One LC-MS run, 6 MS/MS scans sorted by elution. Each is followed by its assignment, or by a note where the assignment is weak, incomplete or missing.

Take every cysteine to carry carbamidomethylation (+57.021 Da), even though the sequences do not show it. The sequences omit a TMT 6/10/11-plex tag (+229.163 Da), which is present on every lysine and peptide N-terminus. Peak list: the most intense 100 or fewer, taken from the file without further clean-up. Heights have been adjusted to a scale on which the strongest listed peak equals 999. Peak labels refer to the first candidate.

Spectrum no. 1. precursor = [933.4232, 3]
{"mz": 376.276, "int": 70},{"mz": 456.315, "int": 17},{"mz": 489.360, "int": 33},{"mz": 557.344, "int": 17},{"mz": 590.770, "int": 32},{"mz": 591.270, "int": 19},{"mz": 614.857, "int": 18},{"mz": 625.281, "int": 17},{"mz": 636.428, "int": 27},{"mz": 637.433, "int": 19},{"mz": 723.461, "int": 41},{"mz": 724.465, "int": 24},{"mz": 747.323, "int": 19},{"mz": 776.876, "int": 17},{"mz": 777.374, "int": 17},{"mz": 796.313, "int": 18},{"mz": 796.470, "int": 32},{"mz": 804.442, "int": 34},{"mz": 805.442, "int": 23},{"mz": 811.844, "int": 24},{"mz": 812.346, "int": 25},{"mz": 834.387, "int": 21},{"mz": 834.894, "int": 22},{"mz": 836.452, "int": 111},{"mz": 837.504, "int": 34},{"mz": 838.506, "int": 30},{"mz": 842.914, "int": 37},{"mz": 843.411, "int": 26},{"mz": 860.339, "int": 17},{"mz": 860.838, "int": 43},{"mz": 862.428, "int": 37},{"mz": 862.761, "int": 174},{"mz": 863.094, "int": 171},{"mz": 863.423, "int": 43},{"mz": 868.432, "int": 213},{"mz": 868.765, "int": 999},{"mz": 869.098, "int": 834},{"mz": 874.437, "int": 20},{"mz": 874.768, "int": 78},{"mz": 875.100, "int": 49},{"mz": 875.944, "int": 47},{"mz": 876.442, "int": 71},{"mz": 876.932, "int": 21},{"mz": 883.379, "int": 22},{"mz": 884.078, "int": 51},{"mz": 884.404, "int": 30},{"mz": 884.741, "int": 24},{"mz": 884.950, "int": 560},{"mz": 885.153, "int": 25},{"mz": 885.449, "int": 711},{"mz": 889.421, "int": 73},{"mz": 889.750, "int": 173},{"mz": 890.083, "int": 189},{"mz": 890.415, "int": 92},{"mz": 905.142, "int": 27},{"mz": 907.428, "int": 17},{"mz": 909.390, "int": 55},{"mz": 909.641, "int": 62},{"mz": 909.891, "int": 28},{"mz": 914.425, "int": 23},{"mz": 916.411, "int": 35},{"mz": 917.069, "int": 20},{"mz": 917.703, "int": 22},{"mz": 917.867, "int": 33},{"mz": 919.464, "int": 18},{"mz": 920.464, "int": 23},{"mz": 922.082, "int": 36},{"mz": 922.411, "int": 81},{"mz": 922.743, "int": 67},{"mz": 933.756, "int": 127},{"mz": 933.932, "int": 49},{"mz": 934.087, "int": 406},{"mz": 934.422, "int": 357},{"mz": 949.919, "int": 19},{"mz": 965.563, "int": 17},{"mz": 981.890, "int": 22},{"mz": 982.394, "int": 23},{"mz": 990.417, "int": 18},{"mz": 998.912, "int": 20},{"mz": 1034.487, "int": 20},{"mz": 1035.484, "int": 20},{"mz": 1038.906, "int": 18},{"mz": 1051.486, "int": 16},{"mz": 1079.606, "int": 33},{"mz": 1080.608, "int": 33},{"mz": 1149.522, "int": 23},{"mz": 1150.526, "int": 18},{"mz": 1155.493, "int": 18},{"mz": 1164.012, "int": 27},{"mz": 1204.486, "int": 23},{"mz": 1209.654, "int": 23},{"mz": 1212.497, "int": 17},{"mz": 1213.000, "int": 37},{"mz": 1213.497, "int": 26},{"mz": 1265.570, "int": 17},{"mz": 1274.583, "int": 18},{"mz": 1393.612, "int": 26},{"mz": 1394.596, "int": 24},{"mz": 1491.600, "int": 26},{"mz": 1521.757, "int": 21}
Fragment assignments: 376.276 y1 +K, 489.360 y2 +I, 636.428 y3 +F, 723.461 y4 +S, 837.504 y5 +N, 965.563 y6 +Q, 1079.606 y7 +N, 914.425 b6, 1051.486 b7 +H, 590.770 b8^2 +E, 860.339 b12^2, 625.281 b9-H3PO4^2, 591.270 b8^2+i, 637.433 y3+i, 724.465 y4+i, 838.506 y5+i, 1080.608 y7+i
Peptide candidates:
- NNNNNNHES(ph)NEENQNSFIK - 0.90

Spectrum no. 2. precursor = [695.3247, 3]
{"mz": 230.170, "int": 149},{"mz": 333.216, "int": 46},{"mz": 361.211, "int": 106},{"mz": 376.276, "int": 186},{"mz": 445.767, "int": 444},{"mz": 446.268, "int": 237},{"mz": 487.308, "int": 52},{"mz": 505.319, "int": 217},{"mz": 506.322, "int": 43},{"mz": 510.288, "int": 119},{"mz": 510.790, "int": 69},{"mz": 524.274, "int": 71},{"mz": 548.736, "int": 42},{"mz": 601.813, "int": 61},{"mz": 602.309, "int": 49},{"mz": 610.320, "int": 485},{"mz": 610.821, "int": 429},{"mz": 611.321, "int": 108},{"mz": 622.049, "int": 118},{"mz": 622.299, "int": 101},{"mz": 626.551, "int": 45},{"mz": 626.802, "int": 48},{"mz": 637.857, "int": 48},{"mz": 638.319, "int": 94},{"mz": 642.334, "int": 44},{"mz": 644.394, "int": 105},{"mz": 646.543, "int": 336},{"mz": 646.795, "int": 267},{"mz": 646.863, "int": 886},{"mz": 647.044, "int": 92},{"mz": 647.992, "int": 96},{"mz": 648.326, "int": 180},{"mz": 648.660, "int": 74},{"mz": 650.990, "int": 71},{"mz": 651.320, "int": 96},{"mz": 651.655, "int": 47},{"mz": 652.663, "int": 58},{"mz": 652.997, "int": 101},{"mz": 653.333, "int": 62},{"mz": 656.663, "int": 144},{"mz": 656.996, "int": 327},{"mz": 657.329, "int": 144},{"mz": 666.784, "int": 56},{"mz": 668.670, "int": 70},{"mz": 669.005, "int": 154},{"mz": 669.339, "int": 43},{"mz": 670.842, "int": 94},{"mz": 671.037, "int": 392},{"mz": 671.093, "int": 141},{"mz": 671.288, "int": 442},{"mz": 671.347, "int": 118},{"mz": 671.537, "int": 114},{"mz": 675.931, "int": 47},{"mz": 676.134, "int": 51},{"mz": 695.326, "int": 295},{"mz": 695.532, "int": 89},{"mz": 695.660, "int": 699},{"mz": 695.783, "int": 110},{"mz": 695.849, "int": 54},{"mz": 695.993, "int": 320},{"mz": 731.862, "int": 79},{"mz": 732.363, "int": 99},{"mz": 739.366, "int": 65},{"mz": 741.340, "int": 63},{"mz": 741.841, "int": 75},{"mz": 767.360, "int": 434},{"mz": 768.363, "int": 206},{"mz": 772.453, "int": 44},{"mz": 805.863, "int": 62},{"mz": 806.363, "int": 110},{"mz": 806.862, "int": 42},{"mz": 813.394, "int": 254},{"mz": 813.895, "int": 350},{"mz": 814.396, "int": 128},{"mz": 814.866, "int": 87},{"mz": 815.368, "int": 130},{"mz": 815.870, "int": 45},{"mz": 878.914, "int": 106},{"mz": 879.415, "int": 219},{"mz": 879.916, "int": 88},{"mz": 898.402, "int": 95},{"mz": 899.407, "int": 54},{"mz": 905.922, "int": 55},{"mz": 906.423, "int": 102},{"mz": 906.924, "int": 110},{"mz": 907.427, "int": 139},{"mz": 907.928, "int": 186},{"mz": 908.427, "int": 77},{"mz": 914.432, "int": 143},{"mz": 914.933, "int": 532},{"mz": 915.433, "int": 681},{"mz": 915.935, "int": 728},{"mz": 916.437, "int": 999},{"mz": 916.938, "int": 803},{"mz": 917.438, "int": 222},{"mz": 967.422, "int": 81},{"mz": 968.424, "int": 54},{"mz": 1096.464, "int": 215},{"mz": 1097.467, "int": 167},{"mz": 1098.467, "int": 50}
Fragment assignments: 376.276 y1 +K, 505.319 y2 +E, 445.767 y5^2 +TQR, 510.288 y6^2 +E, 361.211 b1 +M, 524.274 b2 +Y, 638.319 b3 +N, 767.360 b4 +E, 898.402 b5 +M, 487.308 y2-H2O, 644.394 y3-NH3, 772.453 y4-NH3, 731.862 y10-H3PO4^2, 813.394 y11-H3PO4^2, 967.422 b6-H3PO4, 1096.464 b7-H3PO4, 741.340 b10-H3PO4^2, 805.863 b11-H3PO4^2, 333.216 a1, 610.320 a3, 739.366 a4, 695.326 precursor^3, 230.170 intact tag, 446.268 y5^2+i, 506.322 y2+i, 510.790 y6^2+i, 611.321 a3+i, 695.660 precursor^3+i, 695.993 precursor^3+2i, 732.363 y10-H3PO4^2+i, 741.841 b10-H3PO4^2+i, 768.363 b4+i, 806.363 b11-H3PO4^2+i, 806.862 b11-H3PO4^2+2i, 813.895 y11-H3PO4^2+i, 814.396 y11-H3PO4^2+2i, 899.407 b5+i, 968.424 b6-H3PO4+i, 1097.467 b7-H3PO4+i, 1098.467 b7-H3PO4+2i
Peptide candidates:
- MYNEMS(ph)ETQREK - 0.98

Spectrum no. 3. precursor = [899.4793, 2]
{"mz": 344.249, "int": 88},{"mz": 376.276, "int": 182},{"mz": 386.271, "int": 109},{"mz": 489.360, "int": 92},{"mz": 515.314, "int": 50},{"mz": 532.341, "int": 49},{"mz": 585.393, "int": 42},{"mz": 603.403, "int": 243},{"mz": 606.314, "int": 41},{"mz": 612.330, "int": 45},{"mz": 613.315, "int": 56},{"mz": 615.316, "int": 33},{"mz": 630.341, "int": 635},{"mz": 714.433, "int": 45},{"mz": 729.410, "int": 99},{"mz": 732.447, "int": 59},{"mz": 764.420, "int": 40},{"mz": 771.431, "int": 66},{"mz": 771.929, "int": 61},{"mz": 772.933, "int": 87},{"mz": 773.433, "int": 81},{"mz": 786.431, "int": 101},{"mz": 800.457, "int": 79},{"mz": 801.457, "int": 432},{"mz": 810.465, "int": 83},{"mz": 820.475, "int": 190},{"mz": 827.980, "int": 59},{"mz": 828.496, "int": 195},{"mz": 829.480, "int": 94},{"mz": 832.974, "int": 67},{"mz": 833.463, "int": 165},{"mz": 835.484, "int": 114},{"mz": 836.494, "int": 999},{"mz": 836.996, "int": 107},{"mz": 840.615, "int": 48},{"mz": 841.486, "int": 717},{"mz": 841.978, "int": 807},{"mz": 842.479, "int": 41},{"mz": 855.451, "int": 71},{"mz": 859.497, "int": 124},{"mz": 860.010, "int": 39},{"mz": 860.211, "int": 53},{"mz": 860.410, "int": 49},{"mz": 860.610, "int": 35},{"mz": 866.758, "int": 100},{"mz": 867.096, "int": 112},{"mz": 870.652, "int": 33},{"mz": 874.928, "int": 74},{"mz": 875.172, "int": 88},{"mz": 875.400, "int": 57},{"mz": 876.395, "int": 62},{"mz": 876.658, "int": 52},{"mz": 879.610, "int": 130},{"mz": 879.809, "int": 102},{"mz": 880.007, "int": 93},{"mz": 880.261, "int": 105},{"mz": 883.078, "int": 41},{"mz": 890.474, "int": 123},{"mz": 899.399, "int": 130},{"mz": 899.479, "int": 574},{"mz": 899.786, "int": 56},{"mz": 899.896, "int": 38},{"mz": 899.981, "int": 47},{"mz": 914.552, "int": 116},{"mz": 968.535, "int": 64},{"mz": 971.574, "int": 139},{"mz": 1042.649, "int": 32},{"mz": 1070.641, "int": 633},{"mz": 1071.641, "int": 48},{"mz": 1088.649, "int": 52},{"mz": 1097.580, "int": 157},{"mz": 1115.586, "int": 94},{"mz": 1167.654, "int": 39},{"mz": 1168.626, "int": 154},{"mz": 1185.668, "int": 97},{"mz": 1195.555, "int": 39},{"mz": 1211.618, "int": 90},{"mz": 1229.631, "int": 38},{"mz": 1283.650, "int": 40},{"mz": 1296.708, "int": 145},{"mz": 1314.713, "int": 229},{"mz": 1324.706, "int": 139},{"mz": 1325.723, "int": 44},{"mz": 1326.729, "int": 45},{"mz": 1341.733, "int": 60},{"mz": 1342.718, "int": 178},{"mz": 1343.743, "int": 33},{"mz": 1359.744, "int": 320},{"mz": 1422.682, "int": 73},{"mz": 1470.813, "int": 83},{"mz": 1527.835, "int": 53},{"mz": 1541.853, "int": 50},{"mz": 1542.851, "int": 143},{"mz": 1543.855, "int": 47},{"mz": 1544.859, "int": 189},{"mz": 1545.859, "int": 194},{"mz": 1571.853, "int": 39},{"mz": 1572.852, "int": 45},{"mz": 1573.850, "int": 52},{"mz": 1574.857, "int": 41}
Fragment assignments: 376.276 y1 +K, 489.360 y2 +I, 603.403 y3 +N, 732.447 y4 +E, 1168.626 y8, 1283.650 y9 +D, 386.271 b1 +R, 515.314 b2 +E, 630.341 b3 +D, 729.410 b4 +V, 786.431 b5 +G, 1195.555 b8 +S(ph)LE, 1422.682 b10 +NI, 585.393 y3-H2O, 714.433 y4-H2O, 828.496 y5-NH3, 914.552 y6-H3PO4, 971.574 y7-H3PO4, 1070.641 y8-H3PO4, 1185.668 y9-H3PO4, 1314.713 y10-H3PO4, 612.330 b3-H2O, 613.315 b3-NH3, 855.451 b6-H3PO4, 968.535 b7-H3PO4, 1097.580 b8-H3PO4, 1211.618 b9-H3PO4, 606.314 b9-H3PO4^2, 1324.706 b10-H3PO4, 890.474 precursor-H2O^2, 899.479 precursor^2, 899.981 precursor^2+i, 1071.641 y8-H3PO4+i
Peptide candidates:
- REDVGS(ph)LENIK - 0.99

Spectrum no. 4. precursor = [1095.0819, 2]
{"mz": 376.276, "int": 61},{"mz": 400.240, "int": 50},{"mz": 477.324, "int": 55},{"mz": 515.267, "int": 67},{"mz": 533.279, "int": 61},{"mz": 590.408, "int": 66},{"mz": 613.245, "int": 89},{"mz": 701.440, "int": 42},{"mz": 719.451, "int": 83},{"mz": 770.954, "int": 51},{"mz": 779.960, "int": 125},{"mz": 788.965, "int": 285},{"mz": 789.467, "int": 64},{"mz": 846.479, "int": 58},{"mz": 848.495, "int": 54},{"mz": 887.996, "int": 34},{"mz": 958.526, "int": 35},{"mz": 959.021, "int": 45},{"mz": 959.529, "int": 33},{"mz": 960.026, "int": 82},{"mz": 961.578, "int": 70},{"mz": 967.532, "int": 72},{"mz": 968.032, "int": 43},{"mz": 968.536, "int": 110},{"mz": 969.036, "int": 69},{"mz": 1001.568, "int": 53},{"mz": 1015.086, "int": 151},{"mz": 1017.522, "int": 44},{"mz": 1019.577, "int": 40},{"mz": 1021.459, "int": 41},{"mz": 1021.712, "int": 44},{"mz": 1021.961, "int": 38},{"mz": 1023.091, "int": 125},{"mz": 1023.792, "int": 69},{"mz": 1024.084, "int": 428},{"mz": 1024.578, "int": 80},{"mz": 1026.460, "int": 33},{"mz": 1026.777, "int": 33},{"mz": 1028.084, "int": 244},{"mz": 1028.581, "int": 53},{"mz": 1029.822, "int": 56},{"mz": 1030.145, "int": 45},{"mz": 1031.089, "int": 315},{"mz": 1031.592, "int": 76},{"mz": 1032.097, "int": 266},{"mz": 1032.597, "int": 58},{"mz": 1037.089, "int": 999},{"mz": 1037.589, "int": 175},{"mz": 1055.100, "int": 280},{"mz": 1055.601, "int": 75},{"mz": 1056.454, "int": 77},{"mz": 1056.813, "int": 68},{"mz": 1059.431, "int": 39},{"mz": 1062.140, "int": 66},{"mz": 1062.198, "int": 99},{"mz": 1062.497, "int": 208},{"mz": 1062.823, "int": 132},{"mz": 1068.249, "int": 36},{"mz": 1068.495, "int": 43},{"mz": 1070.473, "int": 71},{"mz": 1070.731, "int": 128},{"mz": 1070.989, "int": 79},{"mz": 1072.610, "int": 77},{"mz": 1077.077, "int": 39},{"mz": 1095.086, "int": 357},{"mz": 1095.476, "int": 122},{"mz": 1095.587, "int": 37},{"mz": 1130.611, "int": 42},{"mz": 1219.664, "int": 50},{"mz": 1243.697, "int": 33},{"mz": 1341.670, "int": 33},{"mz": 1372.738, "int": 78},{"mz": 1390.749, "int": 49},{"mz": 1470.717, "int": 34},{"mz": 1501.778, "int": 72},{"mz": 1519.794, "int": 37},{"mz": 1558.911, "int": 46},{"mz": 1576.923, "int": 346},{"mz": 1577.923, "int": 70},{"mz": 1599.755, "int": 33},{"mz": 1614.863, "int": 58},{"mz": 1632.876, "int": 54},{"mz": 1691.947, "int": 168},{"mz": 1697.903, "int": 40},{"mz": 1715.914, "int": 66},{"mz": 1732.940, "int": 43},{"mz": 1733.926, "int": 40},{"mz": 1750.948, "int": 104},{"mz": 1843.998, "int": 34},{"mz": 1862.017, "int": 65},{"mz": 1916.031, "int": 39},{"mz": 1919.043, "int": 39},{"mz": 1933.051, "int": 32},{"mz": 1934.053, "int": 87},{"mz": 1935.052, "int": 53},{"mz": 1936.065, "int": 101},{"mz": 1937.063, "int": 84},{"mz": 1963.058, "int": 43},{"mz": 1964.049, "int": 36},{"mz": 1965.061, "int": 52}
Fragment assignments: 376.276 y1 +K, 477.324 y2 +T, 590.408 y3 +L, 719.451 y4 +E, 848.495 y5 +E, 961.578 y6 +I, 1219.664 y8 +EE, 1576.923 y9 +K, 788.965 y9^2, 1691.947 y10 +D, 846.479 y10^2, 613.245 b3 +ST(ph)D, 1341.670 b7, 1470.717 b8 +E, 1599.755 b9 +E, 701.440 y4-H2O, 1072.610 y7-H2O, 1558.911 y9-H2O, 779.960 y9-H2O^2, 887.996 y11-H3PO4^2, 400.240 b2-H3PO4, 515.267 b3-H3PO4, 1001.568 b5-H3PO4, 1130.611 b6-H3PO4, 1243.697 b7-H3PO4, 1372.738 b8-H3PO4, 1501.778 b9-H3PO4, 1614.863 b10-H3PO4, 1715.914 b11-H3PO4, 1095.086 precursor^2, 789.467 y9^2+i, 1095.587 precursor^2+i, 1577.923 y9+i
Peptide candidates:
- ST(ph)DKEEIEELTK - 0.85
- S(ph)TDKEEIEELTK - 0.15
The site of the modification is ambiguous.

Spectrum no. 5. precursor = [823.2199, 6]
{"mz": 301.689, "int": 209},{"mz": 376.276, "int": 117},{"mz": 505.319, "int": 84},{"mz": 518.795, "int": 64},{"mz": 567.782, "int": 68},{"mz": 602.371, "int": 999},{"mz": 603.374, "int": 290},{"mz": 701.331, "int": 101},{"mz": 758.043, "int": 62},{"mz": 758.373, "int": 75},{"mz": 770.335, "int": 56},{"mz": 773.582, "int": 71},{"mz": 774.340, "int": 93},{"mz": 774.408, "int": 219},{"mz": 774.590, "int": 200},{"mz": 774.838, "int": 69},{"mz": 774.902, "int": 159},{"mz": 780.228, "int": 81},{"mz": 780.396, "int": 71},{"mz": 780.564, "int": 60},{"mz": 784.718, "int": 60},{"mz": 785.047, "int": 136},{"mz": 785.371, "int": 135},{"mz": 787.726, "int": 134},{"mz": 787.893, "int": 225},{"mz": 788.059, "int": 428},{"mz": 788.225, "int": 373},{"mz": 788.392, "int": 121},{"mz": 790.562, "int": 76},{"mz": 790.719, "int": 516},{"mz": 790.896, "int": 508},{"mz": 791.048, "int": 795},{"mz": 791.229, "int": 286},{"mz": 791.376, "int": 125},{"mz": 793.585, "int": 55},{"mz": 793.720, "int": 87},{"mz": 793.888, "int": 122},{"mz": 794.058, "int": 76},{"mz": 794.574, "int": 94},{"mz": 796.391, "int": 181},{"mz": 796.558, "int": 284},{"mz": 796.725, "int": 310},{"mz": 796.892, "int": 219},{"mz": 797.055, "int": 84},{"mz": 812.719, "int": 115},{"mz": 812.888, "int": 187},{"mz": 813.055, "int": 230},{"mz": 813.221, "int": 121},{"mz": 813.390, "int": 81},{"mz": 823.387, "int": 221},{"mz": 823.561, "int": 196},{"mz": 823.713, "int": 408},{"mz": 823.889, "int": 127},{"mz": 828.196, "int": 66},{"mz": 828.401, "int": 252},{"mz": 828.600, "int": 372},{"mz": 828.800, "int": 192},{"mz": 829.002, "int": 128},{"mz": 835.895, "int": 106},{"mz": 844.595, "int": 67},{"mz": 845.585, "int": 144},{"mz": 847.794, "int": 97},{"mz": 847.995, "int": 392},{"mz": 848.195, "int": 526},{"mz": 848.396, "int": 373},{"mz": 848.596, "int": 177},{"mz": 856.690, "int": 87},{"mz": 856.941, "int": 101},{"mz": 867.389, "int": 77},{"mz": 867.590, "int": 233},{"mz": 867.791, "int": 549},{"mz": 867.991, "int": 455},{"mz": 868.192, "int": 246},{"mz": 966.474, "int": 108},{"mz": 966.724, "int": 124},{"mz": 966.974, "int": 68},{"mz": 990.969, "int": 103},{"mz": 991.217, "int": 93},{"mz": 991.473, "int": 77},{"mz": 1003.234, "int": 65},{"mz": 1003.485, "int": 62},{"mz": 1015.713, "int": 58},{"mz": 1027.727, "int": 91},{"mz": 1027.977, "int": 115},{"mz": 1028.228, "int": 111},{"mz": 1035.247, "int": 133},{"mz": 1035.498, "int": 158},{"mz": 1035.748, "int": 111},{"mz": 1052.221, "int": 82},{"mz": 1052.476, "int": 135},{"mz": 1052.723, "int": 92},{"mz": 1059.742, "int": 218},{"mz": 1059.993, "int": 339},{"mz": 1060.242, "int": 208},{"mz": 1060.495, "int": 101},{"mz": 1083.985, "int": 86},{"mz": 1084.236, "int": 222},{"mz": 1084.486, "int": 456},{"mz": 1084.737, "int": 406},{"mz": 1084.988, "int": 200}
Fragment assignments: 376.276 y1 +K, 505.319 y2 +E, 602.371 y3 +P, 301.689 y3^2, 603.374 y3+i
Peptide candidates:
- DSHVDFIPHNVDANLDKRDEQIEYIS(ph)ES(ph)GDM(ox)QPEK - 0.55

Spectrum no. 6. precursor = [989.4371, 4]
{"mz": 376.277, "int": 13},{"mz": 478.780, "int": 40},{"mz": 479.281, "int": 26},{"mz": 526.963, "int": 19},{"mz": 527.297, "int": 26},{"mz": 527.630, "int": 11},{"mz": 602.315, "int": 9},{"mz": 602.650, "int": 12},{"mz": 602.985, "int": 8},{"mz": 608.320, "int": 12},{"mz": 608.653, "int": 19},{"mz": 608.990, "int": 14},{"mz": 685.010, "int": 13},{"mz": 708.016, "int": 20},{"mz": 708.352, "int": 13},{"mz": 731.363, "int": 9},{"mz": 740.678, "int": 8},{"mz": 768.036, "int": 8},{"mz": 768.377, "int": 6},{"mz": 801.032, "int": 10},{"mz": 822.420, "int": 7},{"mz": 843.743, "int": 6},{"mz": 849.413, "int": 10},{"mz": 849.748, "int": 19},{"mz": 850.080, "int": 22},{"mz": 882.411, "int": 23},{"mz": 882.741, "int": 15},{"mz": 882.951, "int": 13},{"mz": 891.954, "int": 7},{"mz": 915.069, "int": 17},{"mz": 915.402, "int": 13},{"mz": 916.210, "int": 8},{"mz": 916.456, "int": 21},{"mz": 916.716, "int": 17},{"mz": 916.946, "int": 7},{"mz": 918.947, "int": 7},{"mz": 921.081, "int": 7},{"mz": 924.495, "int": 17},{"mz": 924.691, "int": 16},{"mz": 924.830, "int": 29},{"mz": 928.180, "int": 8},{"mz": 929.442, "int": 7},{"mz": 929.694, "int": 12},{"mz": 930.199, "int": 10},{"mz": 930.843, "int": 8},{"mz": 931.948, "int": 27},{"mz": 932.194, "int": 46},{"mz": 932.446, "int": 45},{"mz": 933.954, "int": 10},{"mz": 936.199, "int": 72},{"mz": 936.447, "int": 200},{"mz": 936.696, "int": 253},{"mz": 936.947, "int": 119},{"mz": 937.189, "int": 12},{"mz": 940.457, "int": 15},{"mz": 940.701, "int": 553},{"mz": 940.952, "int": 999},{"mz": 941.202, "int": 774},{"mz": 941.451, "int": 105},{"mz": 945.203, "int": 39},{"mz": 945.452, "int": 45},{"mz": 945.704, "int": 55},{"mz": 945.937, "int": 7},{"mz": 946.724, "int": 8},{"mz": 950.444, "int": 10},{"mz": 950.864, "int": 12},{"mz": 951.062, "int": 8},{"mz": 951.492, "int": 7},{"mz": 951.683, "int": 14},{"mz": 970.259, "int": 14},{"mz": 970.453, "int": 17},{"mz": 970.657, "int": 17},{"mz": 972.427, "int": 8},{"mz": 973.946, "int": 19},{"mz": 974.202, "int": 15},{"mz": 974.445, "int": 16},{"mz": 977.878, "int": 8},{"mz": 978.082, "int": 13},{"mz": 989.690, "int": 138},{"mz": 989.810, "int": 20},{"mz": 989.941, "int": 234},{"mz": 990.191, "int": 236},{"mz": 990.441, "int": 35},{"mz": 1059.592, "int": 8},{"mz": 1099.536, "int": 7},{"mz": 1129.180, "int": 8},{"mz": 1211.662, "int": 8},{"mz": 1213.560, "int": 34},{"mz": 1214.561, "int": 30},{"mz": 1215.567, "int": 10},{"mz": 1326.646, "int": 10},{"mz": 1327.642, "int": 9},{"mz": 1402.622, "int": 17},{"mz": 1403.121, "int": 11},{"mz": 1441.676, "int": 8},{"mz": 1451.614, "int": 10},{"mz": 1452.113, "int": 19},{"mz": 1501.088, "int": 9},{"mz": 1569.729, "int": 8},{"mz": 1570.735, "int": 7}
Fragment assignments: 376.277 y1 +K, 478.780 y5^2, 526.963 y10^3, 608.320 y12^3 +ED, 822.420 b5, 1213.560 b8 +FED, 1326.646 b9 +L, 1569.729 b11 +NE, 479.281 y5^2+i, 527.297 y10^3+i, 527.630 y10^3+2i, 608.653 y12^3+i, 608.990 y12^3+2i, 1214.561 b8+i, 1215.567 b8+2i, 1327.642 b9+i, 1570.735 b11+i
Peptide candidates:
- DLYNSFEDLNES(ph)S(ph)NDEDTLRHDNYFRK - 0.20
- DLYNS(ph)FEDLNES(ph)SNDEDTLRHDNYFRK - 0.10
- DLYNS(ph)FEDLNESS(ph)NDEDTLRHDNYFRK - 0.10
- DLYNSFEDLNES(ph)SNDEDT(ph)LRHDNYFRK - 0.05
The site of the modification is ambiguous.

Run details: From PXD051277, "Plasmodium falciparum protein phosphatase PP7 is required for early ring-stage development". Taxonomy: Plasmodium falciparum 3D7. Sample conditions: strain: 3D7 DiCre PP7-HA:loxP; material: schizonts (saponin-lysed parasite pellet); medium: RPMI 1640 with Albumax II in human erythrocytes; extract: SMOAC phosphopeptide enrichment, basic reversed-phase fractionation; tmt channels: vehicle (DMSO) vs rapamycin-induced PP7 disruption, 5 each; fraction: fraction 4. Peptides were produced with trypsin as the protease. Spectra were acquired by CID fragmentation; the instrument was Orbitrap Eclipse.